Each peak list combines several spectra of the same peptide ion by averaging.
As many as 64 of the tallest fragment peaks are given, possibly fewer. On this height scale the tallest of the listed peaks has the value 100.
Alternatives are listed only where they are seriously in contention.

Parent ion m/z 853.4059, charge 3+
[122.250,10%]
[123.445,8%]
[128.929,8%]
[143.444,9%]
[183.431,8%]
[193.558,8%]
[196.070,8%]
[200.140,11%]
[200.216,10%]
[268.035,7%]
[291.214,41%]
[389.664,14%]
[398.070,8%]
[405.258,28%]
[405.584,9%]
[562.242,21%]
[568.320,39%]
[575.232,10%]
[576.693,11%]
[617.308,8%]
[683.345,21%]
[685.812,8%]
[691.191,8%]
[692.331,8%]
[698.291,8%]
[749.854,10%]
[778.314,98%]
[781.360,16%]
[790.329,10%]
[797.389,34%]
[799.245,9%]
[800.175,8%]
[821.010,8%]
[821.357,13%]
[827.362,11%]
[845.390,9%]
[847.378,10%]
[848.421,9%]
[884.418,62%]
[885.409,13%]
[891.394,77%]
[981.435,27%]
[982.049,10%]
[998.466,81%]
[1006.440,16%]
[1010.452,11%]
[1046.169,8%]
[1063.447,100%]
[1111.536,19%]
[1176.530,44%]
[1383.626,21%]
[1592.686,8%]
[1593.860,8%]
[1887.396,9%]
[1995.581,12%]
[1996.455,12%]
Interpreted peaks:
291.214 y1
405.258 y2
568.320 y3
683.345 y4
797.389 y5
884.418 y6
998.466 y7
1111.536 y8
692.331 y11²⁺
562.242 b3
778.314 b5
891.394 b6
981.435 y7-NH3
885.409 y6 iso1
Top hit: (+144.10)-EC(+57.02)QTDLNGIGTNLNSNDYNK(+144.10)
Conf.: near certain
Mods: an iTRAQ 4-plex tag on the N-terminus, carbamidomethylation on C2 and an iTRAQ 4-plex tag on K20 | Theoretical neutral mass: 2557.1958 Da | Bond coverage: 12 of 19

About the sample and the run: The sample was taken from Plasmodium falciparum. Fragmentation by HCD.